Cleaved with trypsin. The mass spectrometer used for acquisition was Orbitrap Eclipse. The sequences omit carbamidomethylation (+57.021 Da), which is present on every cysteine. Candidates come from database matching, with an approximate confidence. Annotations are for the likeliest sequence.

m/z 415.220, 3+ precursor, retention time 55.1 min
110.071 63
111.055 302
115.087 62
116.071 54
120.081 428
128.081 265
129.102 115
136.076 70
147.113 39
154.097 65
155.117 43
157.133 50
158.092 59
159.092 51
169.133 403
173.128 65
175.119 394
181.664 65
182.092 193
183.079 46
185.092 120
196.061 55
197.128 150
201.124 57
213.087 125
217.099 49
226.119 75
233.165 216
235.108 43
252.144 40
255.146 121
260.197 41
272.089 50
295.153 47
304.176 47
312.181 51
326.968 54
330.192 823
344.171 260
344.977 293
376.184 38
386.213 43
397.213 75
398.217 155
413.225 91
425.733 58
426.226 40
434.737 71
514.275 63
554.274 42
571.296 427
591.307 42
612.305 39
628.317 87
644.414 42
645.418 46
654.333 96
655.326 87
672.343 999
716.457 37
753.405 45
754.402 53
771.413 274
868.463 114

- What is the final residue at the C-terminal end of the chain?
  Arginine (R)

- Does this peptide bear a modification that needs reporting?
  No, there is none to report.

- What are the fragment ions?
  175.119 y1; 312.181 y2; 413.225 y3; 514.275 y4; 571.296 y5; 672.343 y6; 771.413 y7; 386.213 y7 2+; 868.463 y8; 434.737 y8 2+; 376.184 b3; 158.092 y1-NH3; 295.153 y2-NH3; 554.274 y5-NH3; 654.333 y6-H2O; 655.326 y6-NH3; 753.405 y7-H2O; 425.733 y8-H2O 2+; 426.226 y8-NH3 2+; 233.165 a2; 169.133 internal-PV-CO; 173.128 internal-VT-CO; 185.092 internal-DP-CO; 197.128 internal-PV; 201.124 internal-VT; 213.087 internal-DP; 110.071 imm. H; 120.081 imm. F

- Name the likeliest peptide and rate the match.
  IFDPVTGTTHR
Est. probability: 99%